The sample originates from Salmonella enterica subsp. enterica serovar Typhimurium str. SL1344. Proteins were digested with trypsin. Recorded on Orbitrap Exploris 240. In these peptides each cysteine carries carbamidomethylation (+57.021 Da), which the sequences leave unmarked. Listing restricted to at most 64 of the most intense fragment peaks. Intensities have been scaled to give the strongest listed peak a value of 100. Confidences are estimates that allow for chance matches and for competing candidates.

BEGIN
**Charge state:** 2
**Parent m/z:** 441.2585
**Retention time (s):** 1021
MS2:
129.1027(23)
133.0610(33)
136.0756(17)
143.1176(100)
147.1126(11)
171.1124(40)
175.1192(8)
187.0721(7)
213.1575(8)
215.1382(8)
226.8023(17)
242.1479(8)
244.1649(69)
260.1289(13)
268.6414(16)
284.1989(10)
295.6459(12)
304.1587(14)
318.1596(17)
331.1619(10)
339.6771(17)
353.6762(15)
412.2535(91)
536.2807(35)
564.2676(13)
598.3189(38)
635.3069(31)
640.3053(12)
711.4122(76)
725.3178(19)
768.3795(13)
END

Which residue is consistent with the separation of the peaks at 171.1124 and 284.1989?
Measured gap 113.0865 versus residue mass 113.0841: a match to leucine or isoleucine (L/I).

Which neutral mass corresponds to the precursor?
The calculation (m/z − 1.00728) × 2 returns 880.502 Da.

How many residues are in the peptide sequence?
Length: 9 residues.

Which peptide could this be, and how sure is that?
AVLADPAPK (98%)

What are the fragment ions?
129.1027 is y1-H2O, 143.1176 is a2, 147.1126 is y1, 171.1124 is b2, 187.0721 is int AD, 213.1575 is int VL, 244.1649 is y2, 284.1989 is b3, 412.2535 is y4, 598.3189 is y6

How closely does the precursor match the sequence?
Calculated m/z 441.2582 implies an error of +0.7 ppm.

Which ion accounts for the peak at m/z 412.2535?
Identity of m/z 412.2535: y4 - the last 4 residues (PAPK), charge 1+.

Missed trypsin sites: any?
There are none.

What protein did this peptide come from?
Phosphoethanolamine transferase CptA (cptA, Q7CPC0, Salmonella typhimurium), residues 374 to 382; number of other genes with the same peptide: 9.